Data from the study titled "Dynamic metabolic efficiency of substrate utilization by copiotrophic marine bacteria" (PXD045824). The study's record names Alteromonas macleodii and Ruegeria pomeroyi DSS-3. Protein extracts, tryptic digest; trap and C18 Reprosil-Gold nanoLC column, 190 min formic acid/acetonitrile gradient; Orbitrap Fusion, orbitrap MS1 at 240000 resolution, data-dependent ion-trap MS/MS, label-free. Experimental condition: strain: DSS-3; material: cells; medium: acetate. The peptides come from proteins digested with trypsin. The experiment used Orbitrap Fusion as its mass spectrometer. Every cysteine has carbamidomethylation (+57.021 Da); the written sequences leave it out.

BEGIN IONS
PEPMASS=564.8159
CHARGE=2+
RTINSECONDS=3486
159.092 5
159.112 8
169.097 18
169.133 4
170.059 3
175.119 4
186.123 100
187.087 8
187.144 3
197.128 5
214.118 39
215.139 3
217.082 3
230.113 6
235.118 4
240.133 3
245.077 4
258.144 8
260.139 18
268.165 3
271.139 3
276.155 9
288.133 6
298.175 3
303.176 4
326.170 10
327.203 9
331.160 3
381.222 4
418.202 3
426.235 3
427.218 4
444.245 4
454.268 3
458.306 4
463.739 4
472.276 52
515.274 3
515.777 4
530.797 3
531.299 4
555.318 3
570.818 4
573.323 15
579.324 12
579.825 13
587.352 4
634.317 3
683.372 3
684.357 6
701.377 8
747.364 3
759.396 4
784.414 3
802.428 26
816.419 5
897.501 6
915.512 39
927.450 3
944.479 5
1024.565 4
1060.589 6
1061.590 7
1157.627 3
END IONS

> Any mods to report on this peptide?
None to report.

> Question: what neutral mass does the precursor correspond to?
1127.617 Da, where the mass equals 2 times (m/z − 1.00728).

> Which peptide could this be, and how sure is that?
NVLTQTPVEK (0.99)

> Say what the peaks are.
mz,ion
169.13,internal PV-28
186.12,a2
187.14,internal LT-28
197.13,internal PV
214.12,b2
215.14,internal LT
230.11,internal TQ
258.14,y2-18
276.16,y2
298.18,internal TPV
326.17,internal PVE
327.20,b3
331.16,internal TQT
426.24,internal QTPV
427.22,internal TPVE
444.25,internal LTQT
454.27,y4-18
472.28,y4
555.32,y5-18
573.32,y5
683.37,y6-18
684.36,y6-17
701.38,y6
784.41,y7-18
802.43,y7
897.50,y8-18
915.51,y8

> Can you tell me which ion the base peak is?
Ion: a2. m/z: 186.123. Corresponds to the first 2 residues (NV), charge 1+, minus CO.

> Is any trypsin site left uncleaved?
None present.

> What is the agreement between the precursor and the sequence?
The expected m/z is 564.8166, making the error -1.2 ppm.

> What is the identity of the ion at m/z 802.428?
The ion y7 gives the peak at m/z 802.428; it corresponds to the last 7 residues (TQTPVEK), charge 1+.